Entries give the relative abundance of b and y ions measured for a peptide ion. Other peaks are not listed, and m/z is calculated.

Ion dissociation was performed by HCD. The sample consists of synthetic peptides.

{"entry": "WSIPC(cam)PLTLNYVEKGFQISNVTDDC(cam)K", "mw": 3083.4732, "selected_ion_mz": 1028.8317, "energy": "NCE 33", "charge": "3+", "m_z": [147.113, 274.119, 307.143, 387.203, 422.170, 537.197, 638.245, 737.313, 756.362, 851.356, 870.417, 938.388, 953.482, 1008.970, 1051.472, 1065.512, 1116.036, 1179.531, 1221.104, 1326.599, 1349.646, 1383.621, 1511.716, 1640.758], "ab": [1031, 8554, 9999, 412, 3813, 2680, 5566, 1649, 412, 1753, 309, 5053, 309, 309, 2165, 412, 619, 1031, 1855, 1031, 619, 2474, 1237, 928], "label": ["y1", "b2", "y2", "b3", "y3", "y4", "y5", "y6", "y13^2", "y7", "y15^2", "y8", "b16^2", "y17^2", "y9", "y18^2", "y19^2", "y10", "y21^2", "y11", "y23^2", "y12", "y13", "y14"]}

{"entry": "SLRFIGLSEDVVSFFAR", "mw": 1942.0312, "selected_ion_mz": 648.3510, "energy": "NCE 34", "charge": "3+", "m_z": [175.119, 201.123, 246.156, 357.224, 393.224, 437.761, 502.282, 504.293, 540.293, 559.796, 617.377, 627.325, 674.398, 726.393, 787.482, 825.462, 874.515, 940.489, 1003.557, 1069.531, 1118.584, 1156.563, 1217.652, 1316.721], "ab": [1200, 400, 600, 500, 1200, 300, 100, 400, 2600, 800, 1700, 9999, 1999, 8700, 3501, 1600, 1200, 1999, 700, 400, 6401, 500, 1200, 100], "label": ["y1", "b2", "y2", "b3", "y3", "b8^2", "b9^2", "b4", "y4", "b10^2", "b5", "y5", "b6", "y6", "b7", "y7", "b8", "y8", "b9", "y9", "b10", "y10", "b11", "b12"]}

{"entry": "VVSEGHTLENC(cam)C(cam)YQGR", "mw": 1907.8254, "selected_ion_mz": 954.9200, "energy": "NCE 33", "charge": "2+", "m_z": [175.119, 199.144, 232.140, 360.199, 523.262, 609.299, 683.293, 719.304, 747.814, 823.431, 843.324, 855.852, 905.386, 952.473, 957.367, 1086.409, 1199.493, 1300.541, 1494.621, 1710.696], "ab": [1800, 3701, 2700, 1999, 1600, 3899, 1899, 4099, 2700, 1200, 2800, 5000, 1600, 1000, 6899, 7797, 7797, 9999, 2199, 1100], "label": ["y1", "b2", "y2", "y3", "y4", "b6", "y5", "y11^2", "y12^2", "b8", "y6", "y14^2", "y15^2", "b9", "y7", "y8", "y9", "y10", "y12", "y14"]}

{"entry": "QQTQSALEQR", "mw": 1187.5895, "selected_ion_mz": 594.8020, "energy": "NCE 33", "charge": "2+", "m_z": [175.119, 257.124, 303.178, 358.172, 416.220, 432.220, 466.743, 545.304, 616.341, 703.373, 831.432, 932.480, 1060.538], "ab": [1500, 1899, 4799, 900, 100, 3701, 300, 3899, 4599, 9999, 3401, 8300, 300], "label": ["y1", "b2", "y2", "b3", "y7^2", "y3", "y8^2", "y4", "y5", "y6", "y7", "y8", "y9"]}

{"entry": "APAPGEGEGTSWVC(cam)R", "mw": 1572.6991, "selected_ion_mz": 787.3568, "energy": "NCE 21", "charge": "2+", "m_z": [169.097, 175.119, 240.134, 335.150, 434.218, 523.251, 667.793, 703.312, 707.329, 709.315, 751.838, 865.398, 994.441, 1051.463, 1140.496, 1237.527, 1239.564, 1334.579, 1405.616], "ab": [500, 100, 700, 200, 100, 500, 9999, 2199, 100, 200, 900, 500, 100, 500, 100, 200, 100, 1000, 500], "label": ["b2", "y1", "b3", "y2", "y3", "b6", "y12^2", "y13^2", "y5", "b8", "y14^2", "y7", "y8", "y9", "b12", "y11", "b13", "y12", "y13"]}

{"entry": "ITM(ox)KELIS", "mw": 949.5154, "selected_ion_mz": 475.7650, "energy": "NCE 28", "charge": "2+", "m_z": [106.050, 215.139, 219.134, 362.174, 366.702, 419.223, 423.244, 490.269, 589.356, 619.312, 732.396, 736.391, 837.439, 845.480], "ab": [2099, 1400, 1300, 400, 1100, 1400, 600, 400, 900, 3000, 9999, 2300, 2700, 1100], "label": ["y1", "b2", "y2", "b3", "b6^2", "y7^2", "b7^2", "b4", "y5", "b5", "b6", "y6", "y7", "b7"]}